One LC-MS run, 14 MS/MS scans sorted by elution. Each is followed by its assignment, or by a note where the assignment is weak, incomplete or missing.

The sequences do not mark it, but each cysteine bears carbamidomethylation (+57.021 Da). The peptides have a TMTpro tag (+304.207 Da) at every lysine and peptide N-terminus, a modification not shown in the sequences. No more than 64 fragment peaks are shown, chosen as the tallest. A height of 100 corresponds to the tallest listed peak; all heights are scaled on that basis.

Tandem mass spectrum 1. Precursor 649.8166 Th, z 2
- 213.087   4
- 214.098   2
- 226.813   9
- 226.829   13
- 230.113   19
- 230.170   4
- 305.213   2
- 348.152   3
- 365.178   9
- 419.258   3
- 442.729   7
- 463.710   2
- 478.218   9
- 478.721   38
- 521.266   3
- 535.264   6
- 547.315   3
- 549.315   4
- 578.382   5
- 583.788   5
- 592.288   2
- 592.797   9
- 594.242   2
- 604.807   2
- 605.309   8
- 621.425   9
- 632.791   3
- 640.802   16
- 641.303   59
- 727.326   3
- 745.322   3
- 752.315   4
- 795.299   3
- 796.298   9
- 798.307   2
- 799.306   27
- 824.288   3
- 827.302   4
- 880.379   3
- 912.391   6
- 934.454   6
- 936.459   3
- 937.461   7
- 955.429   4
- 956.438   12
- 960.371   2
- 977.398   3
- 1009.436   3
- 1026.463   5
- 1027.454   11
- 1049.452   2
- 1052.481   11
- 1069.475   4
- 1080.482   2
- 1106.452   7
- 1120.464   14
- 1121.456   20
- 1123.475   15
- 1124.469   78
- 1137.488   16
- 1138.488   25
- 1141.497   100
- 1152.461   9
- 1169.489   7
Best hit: NQASNDLPN and a sodium ion in place of a proton (+21.982 Da), position not fixed by the fragments
Posterior probability: 65%
Identified fragments:
213.09 → y(2)-NH3
230.11 → y(2)
305.21 → intact tag
419.26 → b(1)
547.32 → b(2)
594.24 → y(5)
640.80 → precursor-H2O 2+
641.30 → precursor-NH3 2+
752.32 → y(7)
880.38 → y(8)
956.44 → b(6)
1052.48 → b(7)-NH3

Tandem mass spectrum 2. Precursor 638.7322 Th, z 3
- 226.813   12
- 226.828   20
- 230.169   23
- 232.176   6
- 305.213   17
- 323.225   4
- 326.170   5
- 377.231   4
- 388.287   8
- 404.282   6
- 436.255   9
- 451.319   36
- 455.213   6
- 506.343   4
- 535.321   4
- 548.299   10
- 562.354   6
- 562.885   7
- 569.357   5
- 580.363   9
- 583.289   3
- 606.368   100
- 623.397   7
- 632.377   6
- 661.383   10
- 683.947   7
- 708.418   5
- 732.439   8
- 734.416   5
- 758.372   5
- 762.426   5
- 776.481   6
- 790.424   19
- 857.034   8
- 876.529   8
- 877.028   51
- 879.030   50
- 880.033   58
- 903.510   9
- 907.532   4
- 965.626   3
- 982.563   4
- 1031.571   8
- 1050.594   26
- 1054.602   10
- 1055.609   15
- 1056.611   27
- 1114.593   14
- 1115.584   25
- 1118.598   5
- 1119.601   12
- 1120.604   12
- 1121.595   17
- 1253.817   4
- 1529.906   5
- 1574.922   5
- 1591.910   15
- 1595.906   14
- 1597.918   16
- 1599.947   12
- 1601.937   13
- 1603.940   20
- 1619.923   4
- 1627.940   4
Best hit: S(fo)QIEIQKK
Posterior probability: 40%
Identified fragments:
305.21 → intact tag
451.32 → y(1)
506.34 → y(3) 2+
548.30 → b(2)
562.89 → y(4) 2+
661.38 → b(3)
683.95 → y(6) 2+
732.44 → b(7) 2+
762.43 → a(4)
790.42 → b(4)
903.51 → b(5)
1031.57 → b(6)
1253.82 → y(5)

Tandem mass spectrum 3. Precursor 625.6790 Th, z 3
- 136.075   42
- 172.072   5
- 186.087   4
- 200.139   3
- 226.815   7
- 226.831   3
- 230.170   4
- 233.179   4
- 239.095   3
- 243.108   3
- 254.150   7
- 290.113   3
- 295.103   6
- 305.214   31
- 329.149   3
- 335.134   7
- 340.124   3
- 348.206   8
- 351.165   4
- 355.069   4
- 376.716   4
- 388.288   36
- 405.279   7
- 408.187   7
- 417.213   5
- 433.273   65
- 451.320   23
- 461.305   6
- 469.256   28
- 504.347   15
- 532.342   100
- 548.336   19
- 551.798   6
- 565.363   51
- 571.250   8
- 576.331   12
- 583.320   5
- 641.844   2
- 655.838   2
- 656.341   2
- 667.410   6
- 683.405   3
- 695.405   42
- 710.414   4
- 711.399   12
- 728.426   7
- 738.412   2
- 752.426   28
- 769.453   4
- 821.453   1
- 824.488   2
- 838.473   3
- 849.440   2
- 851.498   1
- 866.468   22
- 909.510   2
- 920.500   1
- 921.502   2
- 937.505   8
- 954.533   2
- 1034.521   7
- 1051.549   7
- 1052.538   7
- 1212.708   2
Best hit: QVYGNAN(-nh3)LYNK
Posterior probability: 45%
Identified fragments:
136.08 → immonium Y
172.07 → GN internal
186.09 → NA internal
243.11 → GNA internal
305.21 → intact tag
335.13 → YGN internal
340.12 → GNAN(-nh3) internal
405.28 → a(1)
433.27 → b(1)
451.32 → y(1)
504.35 → a(2)
532.34 → b(2)
548.34 → y(2)-NH3
565.36 → y(2)
667.41 → a(3)
695.41 → b(3)
710.41 → y(3)-H2O
711.40 → y(3)-NH3
728.43 → y(3)
752.43 → b(4)
824.49 → y(4)-NH3
838.47 → a(5)
849.44 → b(5)-NH3
866.47 → b(5)
909.51 → a(6)
921.50 → y(5)-NH3
937.51 → b(6)
1034.52 → b(7)

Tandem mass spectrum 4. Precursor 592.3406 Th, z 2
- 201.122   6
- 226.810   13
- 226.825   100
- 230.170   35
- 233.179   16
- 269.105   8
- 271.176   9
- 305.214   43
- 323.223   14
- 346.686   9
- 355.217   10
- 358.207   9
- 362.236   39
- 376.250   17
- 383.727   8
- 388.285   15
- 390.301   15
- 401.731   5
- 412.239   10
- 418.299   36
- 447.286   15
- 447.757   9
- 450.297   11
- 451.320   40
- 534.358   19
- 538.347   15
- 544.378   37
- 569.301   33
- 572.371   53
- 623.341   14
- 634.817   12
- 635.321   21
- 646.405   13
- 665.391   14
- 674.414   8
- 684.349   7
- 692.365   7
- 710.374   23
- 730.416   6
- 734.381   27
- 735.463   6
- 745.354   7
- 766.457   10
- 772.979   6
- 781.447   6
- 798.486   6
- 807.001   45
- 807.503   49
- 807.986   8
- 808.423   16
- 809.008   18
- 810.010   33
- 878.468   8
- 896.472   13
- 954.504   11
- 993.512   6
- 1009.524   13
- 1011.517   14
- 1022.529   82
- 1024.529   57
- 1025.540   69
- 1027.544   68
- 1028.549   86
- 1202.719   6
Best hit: AGW(kyn)SVSIR
Posterior probability: 40%
Identified fragments:
271.18 → y(2)-NH3
305.21 → intact tag
358.21 → y(3)-NH3
376.25 → b(1)
623.34 → b(3)
692.37 → b(4)-H2O
710.37 → b(4)
734.38 → y(6)-NH3
808.42 → y(7)
878.47 → b(6)-H2O
896.47 → b(6)

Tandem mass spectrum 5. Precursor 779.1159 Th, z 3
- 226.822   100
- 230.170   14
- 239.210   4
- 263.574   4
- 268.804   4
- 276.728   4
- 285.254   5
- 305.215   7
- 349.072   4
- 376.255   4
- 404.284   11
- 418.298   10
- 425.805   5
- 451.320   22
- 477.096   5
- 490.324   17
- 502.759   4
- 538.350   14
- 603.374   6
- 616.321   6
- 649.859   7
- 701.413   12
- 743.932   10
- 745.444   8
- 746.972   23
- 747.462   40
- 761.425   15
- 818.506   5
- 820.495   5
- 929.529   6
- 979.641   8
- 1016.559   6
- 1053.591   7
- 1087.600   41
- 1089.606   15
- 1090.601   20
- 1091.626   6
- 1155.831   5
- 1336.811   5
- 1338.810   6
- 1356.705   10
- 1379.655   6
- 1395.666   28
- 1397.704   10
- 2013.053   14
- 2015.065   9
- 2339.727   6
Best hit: LKEPENSS(fo)IYSK
Posterior probability: 85%
Identified fragments:
305.22 → intact tag
418.30 → b(1)
425.81 → b(2) 2+
451.32 → y(1)
490.32 → b(3) 2+
538.35 → y(2)
603.37 → b(5) 2+
701.41 → y(3)
761.43 → b(8) 2+
929.53 → y(5)
979.64 → b(3)
1016.56 → y(6)
1356.71 → y(9)

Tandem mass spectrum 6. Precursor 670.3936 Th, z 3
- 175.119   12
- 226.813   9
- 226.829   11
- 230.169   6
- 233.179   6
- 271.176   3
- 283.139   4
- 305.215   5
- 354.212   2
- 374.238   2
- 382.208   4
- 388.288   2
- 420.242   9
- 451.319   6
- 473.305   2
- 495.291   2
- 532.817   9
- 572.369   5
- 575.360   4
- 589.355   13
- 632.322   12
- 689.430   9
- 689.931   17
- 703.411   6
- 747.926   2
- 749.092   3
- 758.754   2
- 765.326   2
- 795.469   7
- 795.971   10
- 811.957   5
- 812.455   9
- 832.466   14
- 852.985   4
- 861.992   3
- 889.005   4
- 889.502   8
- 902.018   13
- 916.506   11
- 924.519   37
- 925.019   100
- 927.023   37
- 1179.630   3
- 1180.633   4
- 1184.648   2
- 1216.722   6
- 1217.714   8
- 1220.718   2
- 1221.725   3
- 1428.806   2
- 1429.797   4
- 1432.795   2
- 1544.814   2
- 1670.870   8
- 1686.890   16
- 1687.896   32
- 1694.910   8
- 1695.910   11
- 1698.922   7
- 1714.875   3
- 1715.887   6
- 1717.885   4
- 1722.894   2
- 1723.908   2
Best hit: S(fo)PDKIYPGQVLR
Posterior probability: 90%
Identified fragments:
175.12 → y(1)
271.18 → y(2)-NH3
305.22 → intact tag
420.24 → b(1)
532.82 → b(4) 2+
589.36 → b(5) 2+
632.32 → b(3)
689.43 → y(9) 2+
747.93 → b(8) 2+
795.47 → y(11) 2+
795.97 → y(11) 2+ isotope
811.96 → b(9) 2+
812.46 → b(9) 2+ isotope
832.47 → y(7)
852.99 → b(10)-NH3 2+

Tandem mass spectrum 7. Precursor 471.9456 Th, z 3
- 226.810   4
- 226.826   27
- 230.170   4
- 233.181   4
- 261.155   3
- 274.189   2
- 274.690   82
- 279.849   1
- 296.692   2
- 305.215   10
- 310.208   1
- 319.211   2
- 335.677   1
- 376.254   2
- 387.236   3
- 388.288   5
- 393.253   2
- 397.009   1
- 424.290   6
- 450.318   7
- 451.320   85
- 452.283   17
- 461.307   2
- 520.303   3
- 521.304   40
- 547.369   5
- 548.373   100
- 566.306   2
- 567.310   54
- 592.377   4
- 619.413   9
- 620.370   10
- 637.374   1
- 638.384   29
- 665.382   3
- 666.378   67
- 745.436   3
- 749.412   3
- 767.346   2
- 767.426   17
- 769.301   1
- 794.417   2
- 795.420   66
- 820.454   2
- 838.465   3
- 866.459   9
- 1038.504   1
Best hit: FS(fo)VEAPK
Posterior probability: 85%
Identified fragments:
274.69 → y(2) 2+
305.22 → intact tag
310.21 → y(3) 2+
424.29 → a(1)
451.32 → y(1)
452.28 → b(1)
548.37 → y(2)
567.31 → b(2)
619.41 → y(3)
638.38 → a(3)
666.38 → b(3)
767.43 → a(4)
795.42 → b(4)
838.47 → a(5)
866.46 → b(5)

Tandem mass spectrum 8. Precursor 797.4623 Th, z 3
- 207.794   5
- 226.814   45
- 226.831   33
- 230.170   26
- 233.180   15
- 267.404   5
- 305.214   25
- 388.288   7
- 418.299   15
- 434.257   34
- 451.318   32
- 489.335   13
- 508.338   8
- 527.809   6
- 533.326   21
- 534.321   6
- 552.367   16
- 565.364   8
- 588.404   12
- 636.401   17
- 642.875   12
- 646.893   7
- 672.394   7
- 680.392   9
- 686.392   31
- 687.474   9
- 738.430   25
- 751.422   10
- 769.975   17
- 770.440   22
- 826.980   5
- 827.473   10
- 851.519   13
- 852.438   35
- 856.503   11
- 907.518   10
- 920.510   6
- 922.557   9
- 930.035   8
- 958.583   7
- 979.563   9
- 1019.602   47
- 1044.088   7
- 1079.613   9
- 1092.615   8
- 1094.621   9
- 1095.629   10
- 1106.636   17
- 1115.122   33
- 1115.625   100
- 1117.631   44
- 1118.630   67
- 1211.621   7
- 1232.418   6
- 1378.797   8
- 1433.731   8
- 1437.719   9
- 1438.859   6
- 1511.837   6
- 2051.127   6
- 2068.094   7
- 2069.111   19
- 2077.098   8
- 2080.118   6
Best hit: EVFGDKSPAIS(fo)ATK
Posterior probability: 85%
Identified fragments:
305.21 → intact tag
434.26 → b(1)
451.32 → y(1)
533.33 → b(2)
552.37 → y(2)
642.88 → b(6) 2+
680.39 → b(3)
686.39 → b(7) 2+
738.43 → y(4)
769.98 → y(9) 2+
770.44 → b(9) 2+
826.98 → b(10) 2+
827.47 → y(10) 2+
851.52 → y(5)
852.44 → b(5)
922.56 → y(6)
1019.60 → y(7)
1106.64 → y(8)

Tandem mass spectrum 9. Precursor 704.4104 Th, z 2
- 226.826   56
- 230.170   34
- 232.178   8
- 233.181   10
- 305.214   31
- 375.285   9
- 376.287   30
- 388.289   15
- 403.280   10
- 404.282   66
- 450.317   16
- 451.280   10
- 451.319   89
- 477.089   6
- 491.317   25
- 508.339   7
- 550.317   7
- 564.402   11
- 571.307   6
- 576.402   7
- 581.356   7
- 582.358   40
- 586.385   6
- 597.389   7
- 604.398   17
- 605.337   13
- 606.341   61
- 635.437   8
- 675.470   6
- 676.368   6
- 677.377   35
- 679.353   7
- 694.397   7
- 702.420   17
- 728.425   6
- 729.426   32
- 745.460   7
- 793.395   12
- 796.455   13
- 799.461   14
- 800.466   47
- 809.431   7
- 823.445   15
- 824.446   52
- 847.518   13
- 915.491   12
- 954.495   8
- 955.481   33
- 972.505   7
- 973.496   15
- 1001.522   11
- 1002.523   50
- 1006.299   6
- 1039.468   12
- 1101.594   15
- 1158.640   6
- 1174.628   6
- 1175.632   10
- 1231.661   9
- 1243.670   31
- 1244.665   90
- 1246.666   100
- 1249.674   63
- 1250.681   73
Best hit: VSDAFMK isolated at M+2
Posterior probability: 90%
Identified fragments:
305.21 → intact tag
376.29 → a(1)
404.28 → b(1)
451.32 → y(1)
491.32 → b(2)
582.36 → y(2)
606.34 → b(3)
677.38 → b(4)
694.40 → precursor-H2O 2+
729.43 → y(3)
796.46 → a(5)
800.47 → y(4)
824.45 → b(5)
915.49 → y(5)
955.48 → b(6)
1002.52 → y(6)

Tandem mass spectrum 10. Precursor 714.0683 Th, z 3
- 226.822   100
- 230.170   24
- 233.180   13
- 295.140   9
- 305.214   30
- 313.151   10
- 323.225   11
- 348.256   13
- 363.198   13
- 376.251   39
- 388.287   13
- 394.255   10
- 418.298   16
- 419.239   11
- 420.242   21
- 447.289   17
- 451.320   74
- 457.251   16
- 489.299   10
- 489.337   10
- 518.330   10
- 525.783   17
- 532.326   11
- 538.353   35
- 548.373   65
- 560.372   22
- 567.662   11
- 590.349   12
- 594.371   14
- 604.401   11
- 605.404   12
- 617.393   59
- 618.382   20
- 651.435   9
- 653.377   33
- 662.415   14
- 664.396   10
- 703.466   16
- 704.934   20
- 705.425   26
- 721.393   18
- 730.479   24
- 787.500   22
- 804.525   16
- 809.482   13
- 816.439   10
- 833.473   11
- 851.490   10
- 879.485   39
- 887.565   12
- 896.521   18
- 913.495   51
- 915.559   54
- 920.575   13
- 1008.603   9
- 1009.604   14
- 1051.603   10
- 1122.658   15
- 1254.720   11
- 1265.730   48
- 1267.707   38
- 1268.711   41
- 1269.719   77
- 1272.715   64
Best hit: AALGLGQPTNPYDSK
Posterior probability: 99%
Identified fragments:
295.14 → PTN-H2O internal
305.21 → intact tag
313.15 → PTN internal
348.26 → a(1)
376.25 → b(1)
447.29 → b(2)
451.32 → y(1)
457.25 → y(5) 2+
538.35 → y(2)
560.37 → b(3)
617.39 → b(4)
653.38 → y(3)
730.48 → b(5)
787.50 → b(6)
816.44 → y(4)
887.57 → a(7)
913.50 → y(5)
915.56 → b(7)

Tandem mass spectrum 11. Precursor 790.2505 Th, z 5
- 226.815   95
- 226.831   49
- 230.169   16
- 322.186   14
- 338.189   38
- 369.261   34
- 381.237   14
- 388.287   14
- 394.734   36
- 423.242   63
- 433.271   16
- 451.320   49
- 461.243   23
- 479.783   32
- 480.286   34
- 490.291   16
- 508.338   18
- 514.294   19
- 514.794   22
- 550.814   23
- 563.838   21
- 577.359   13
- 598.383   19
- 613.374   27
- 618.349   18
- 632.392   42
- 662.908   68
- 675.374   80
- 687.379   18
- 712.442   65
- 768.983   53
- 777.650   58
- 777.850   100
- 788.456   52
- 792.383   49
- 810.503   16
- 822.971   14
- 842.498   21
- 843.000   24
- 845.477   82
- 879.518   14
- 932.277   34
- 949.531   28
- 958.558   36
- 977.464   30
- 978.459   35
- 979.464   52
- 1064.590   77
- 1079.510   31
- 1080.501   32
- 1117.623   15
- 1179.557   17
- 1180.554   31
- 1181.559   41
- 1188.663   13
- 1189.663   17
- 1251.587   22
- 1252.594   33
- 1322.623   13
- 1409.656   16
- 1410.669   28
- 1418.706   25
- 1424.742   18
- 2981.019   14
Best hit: KPYEVVVLMHPDATLEEQKDLFK isolated at M+1
Posterior probability: 80%
Other possibilities: KPYEVVVLMHPDATLEEQ(deam)KDLFK - 10%
Identified fragments for the leading candidate:
369.26 → b(1) 2+
451.32 → y(1)
563.84 → b(4) 2+
598.38 → y(2)
613.37 → b(5) 2+
662.91 → b(6) 2+
712.44 → b(7) 2+
768.98 → b(8) 2+
822.97 → y(8) 2+
879.52 → y(9) 2+

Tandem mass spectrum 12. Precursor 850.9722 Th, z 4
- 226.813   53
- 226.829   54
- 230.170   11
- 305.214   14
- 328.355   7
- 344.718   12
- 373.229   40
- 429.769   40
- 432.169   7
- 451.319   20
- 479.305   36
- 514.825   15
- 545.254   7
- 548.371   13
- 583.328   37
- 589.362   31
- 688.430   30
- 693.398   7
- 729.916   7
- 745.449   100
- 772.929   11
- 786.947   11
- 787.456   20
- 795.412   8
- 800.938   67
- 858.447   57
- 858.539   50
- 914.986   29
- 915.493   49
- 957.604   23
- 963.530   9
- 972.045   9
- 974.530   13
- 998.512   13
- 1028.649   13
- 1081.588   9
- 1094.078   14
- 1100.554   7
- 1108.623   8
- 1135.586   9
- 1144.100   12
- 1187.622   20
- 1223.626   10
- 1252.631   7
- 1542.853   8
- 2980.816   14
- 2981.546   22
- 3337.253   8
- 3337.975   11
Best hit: VNAVGLVASTENLIN(deam)GSATKPGDVHTAR
Posterior probability: 40%
Identified fragments:
305.21 → intact tag
432.17 → STEN internal
583.33 → y(5)
589.36 → b(3)
688.43 → b(4)
693.40 → y(10) 2+
745.45 → b(5)
800.94 → y(13) 2+
858.45 → y(14) 2+
858.54 → b(6)
914.99 → y(15) 2+
915.49 → y(15) 2+ isotope
957.60 → b(7)
1028.65 → b(8)

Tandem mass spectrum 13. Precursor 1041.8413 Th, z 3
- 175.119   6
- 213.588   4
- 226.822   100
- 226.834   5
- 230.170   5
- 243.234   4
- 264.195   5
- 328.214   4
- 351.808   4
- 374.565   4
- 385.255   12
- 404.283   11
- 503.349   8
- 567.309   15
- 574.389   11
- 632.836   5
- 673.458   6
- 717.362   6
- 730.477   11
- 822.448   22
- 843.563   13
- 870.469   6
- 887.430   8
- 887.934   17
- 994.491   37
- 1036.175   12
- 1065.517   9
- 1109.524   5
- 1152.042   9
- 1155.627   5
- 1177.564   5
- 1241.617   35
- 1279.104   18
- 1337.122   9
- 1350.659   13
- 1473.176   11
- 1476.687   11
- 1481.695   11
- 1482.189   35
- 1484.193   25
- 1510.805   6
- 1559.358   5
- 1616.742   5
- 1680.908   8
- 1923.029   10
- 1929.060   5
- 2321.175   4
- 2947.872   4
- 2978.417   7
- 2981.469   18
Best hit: FDGFVHSIGFAPGDQLDGDYVNAVTR, carrying a sodium ion in place of a proton (+21.982 Da) at an undetermined site
Posterior probability: 40%
Identified fragments:
175.12 → y(1)
567.31 → b(2)
632.84 → b(9) 2+
822.45 → y(7)
870.47 → b(5)
887.43 → b(14) 2+
887.93 → b(14) 2+ isotope
994.49 → y(9)
1036.18 → precursor-NH3 3+
1065.52 → b(17) 2+
1109.52 → y(10)
1279.10 → y(24) 2+
1350.66 → y(12)

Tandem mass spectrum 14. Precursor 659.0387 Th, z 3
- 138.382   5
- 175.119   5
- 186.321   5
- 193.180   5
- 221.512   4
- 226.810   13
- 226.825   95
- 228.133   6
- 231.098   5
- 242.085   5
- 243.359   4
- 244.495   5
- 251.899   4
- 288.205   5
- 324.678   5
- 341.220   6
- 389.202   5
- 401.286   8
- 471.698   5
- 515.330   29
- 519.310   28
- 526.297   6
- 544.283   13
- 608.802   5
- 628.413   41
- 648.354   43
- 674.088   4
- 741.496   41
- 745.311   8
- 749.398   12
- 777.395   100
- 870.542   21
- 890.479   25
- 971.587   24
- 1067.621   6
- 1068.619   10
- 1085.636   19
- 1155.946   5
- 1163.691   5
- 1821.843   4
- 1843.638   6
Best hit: S(fo)VEELNTELLNLLR
Posterior probability: 90%
Identified fragments:
175.12 → y(1)
228.13 → LN internal
231.10 → TE internal
288.21 → y(2)
341.22 → LLN internal
401.29 → y(3)
515.33 → y(4)
519.31 → b(2)
628.41 → y(5)
648.35 → b(3)
741.50 → y(6)
749.40 → a(4)
777.40 → b(4)
870.54 → y(7)
890.48 → b(5)
971.59 → y(8)
1067.62 → y(9)-H2O
1085.64 → y(9)

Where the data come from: Protein cleavage by trypsin. The spectra were recorded on Orbitrap Fusion Lumos.